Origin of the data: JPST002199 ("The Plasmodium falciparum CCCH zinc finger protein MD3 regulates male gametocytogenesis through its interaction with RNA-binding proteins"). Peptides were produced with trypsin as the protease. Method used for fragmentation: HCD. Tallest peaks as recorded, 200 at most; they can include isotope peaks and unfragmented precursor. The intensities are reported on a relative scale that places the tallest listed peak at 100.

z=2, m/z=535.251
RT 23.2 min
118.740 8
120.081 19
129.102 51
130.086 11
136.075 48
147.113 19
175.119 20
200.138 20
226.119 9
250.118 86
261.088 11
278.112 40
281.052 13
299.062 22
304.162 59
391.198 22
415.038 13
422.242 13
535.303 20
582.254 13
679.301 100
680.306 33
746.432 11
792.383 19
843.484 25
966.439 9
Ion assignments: 136.08 is Y immonium, 175.12 is y1, 250.12 is a2, 261.09 is b2-NH3, 278.11 is b2, 304.16 is y2, 391.20 is b3, 582.25 is y4, 679.30 is y5, 680.31 is y5 13C, 792.38 is y6
Likeliest peptide: NYIPYDER
Certainty: very strong
Close rivals: n/a
PTMs: none | Calculated mass: 1068.4876 Da | Matched intensity: 63% | Precursor neutral mass: 1068.487 Da